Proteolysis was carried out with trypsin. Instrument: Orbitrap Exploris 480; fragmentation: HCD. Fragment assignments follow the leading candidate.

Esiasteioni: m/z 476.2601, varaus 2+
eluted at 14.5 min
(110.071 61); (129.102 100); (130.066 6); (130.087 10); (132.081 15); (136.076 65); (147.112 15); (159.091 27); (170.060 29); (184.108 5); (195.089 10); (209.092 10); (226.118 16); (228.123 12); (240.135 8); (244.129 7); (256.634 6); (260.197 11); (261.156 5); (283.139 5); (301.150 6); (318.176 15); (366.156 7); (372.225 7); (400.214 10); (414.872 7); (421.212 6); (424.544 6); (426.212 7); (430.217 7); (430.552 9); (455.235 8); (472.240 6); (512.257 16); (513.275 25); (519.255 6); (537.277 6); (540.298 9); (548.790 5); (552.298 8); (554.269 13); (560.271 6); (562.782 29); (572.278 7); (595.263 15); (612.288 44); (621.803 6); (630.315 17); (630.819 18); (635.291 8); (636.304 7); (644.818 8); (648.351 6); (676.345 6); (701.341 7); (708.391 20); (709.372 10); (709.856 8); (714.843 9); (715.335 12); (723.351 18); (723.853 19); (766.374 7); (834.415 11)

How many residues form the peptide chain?
Residues: 8.

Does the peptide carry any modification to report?
The answer is no.

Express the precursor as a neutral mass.
The m/z less the proton mass (1.00728), all multiplied by 2, is 950.506 Da.

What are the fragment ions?
136.076,imm(Y)
708.391,y6
226.118,b2-18
260.197,y2
400.214,b4
552.298,y4
244.129,b2
372.225,a4
301.150,b3
283.139,b3-18

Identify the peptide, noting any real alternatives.
DKGVYEKL
Conf.: confident, 98%
Likely also present: WGRPDLRENYTGHGNK, 4+, precursor 475.74. Ions: y1 147.112, y2 261.156, y3 318.176, y4 455.235, y5 512.257, b5 612.288